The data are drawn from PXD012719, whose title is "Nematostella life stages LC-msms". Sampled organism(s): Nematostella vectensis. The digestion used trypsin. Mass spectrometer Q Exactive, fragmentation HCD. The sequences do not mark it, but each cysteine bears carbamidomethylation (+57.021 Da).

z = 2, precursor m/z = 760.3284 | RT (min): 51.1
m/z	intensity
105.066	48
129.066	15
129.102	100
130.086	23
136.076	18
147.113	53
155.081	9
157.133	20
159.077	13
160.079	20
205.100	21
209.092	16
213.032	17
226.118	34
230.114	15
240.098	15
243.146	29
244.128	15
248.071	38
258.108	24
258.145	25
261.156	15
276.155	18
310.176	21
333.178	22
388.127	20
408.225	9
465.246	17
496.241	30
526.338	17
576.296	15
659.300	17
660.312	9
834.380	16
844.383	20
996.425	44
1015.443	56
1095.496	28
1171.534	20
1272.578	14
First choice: SCTGVGNGQYYGEK, confident, 99%
PTMs: only the fixed ones
Molecular formula: C63H94N18O24S
Calculated mass: 1518.6409 Da
Error: +0.9 ppm
Intensity explained: 49%
Bonds covered: 9 of 13
From protein: Sushi, von Willebrand factor type A, EGF and pentraxin domain-containing protein 1-like (NEMVEDRAFT_v1g125015, A7SNM7)
Position in protein: 176-189
Order not fixed by the main ion series: S1-C2, G4-V5, G6-N7, G8-Q9
Peak assignments:
129.102,y1-H2O
1015.443,y9
147.113,y1
248.071,b2
496.241,y4
258.145,y2-H2O
130.086,y1-NH3
333.178,y3
844.383,y7
1171.534,y11
388.127,b4-H2O
136.076,Y immonium
276.155,y2
659.300,y5
1272.578,y12